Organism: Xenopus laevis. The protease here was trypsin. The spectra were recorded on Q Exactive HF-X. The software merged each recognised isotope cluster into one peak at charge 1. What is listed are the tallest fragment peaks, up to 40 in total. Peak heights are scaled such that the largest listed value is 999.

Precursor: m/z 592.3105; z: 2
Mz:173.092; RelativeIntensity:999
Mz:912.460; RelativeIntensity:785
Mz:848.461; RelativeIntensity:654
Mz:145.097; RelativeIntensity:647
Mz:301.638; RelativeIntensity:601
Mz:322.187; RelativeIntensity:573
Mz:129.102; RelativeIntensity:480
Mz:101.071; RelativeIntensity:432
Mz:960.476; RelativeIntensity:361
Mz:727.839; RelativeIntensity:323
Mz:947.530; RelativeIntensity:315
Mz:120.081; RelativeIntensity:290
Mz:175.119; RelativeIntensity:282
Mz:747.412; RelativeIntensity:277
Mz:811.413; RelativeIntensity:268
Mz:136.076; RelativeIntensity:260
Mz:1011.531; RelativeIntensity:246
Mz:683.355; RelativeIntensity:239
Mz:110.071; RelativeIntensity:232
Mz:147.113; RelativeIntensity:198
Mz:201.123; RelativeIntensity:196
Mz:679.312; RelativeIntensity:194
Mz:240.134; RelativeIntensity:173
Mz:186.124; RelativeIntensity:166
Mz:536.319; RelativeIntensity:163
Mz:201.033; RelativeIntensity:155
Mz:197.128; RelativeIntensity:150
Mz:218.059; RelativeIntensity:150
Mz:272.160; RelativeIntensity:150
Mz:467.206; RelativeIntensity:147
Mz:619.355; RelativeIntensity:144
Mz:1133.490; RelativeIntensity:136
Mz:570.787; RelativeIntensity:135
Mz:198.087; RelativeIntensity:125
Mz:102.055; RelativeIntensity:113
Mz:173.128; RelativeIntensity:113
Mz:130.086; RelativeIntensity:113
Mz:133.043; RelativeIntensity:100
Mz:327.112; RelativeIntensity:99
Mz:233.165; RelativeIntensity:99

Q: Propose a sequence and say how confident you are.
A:
1. TAVTQM[Oxidation]TFLR	99%

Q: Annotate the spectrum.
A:
173.092	b2
912.460	y7
848.461	y7-CH4SO
145.097	a2
101.071	immonium Q
947.530	y8-CH4SO
120.081	immonium F
175.119	y1
747.412	y6-CH4SO
811.413	y6
1011.531	y8
683.355	y5
536.319	y4
272.160	b3
619.355	y5-CH4SO

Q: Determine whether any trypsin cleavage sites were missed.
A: Missed sites: 0.

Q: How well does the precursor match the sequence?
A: Error in ppm: -0.2 (calculated m/z 592.3106).

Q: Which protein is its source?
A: Collagen alpha-1(II) chain (col5a2.L, A0A8J0TVM2), residues 1374 to 1383 (not unique: other genes encoding it, 1).